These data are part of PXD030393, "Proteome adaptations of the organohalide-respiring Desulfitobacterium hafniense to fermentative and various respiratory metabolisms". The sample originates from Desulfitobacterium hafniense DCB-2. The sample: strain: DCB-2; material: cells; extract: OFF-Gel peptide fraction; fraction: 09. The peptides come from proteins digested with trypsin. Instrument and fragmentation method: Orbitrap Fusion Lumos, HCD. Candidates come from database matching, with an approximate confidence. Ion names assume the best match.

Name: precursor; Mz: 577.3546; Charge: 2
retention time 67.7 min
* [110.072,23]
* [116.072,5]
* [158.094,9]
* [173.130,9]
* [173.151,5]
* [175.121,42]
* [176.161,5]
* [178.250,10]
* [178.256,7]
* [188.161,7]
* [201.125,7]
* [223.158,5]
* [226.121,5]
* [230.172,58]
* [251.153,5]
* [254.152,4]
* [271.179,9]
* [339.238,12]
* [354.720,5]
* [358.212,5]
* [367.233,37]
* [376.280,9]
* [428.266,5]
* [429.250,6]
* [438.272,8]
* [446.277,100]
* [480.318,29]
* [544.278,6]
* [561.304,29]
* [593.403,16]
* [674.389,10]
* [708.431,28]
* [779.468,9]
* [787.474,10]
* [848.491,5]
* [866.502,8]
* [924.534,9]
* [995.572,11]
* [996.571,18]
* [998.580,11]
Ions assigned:
175.121 → y1
446.277 → y4
561.304 → y5
674.389 → y6
787.474 → y7
367.233 → b1
480.318 → b2
593.403 → b3
708.431 → b4
354.720 → b4²⁺
779.468 → b5
866.502 → b6
158.094 → y1-NH3
271.179 → y2-NH3
358.212 → y3-NH3
428.266 → y4-H2O
429.250 → y4-NH3
544.278 → y5-NH3
848.491 → b6-H2O
339.238 → a1
173.130 → SI-CO internal
201.125 → SI internal
110.072 → imm(H)
230.172 → intact tag
Ranking:
  (tmt)-HLLDASIR - very strong, 99%
Precursor error: +11.1 ppm | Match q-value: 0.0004 | Source protein: Nicotinate-nucleotide--dimethylbenzimidazole phosphoribosyltransferase (cobT, B8G2F3) | Residues: 344-351